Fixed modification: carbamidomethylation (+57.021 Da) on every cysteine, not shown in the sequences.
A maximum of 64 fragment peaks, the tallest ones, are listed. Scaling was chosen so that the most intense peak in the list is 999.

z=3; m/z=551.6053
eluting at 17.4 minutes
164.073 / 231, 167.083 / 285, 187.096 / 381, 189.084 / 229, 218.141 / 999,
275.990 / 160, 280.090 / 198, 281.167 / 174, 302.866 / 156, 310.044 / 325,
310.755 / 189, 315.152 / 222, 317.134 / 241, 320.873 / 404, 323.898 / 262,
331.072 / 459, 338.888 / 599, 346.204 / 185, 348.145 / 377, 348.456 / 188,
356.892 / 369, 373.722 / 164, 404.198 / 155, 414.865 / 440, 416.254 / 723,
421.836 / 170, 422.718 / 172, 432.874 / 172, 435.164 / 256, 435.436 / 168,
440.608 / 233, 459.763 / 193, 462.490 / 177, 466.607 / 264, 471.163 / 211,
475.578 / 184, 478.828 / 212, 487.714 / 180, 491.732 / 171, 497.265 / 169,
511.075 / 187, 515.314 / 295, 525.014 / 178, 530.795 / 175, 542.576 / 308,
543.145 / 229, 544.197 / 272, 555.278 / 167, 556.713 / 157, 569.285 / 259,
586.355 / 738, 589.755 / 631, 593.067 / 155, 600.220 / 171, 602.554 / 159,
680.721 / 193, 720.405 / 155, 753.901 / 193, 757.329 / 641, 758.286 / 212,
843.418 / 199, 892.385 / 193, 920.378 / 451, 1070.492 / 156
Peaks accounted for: 416.25 is y_4, 515.31 is y_5, 586.36 is y_6, 757.33 is b_7, 920.38 is b_8, 189.08 is a_2, 892.39 is a_8
Best hit: TDERPASYFAVAVAR
Estimated probability: 0.90
Runners-up: none found
Calculated monoisotopic mass: 1651.8318 Da | Intensity explained: 19% | Bonds covered: 5 of 14 | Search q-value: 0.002 | Precursor neutral mass: 1651.794 Da | Residues whose order the peaks leave open: T1-S7, A12-R15

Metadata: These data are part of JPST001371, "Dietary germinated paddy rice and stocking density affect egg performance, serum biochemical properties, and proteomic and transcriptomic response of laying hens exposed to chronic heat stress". Sample origin: Gallus gallus. Experimental condition: strain: Hy-line Brown; material: serum; heat stress: chronic cyclic 27-35 °C; method: nanoLC-MS/MS Q-TOF positive mode. The digesting enzyme was trypsin.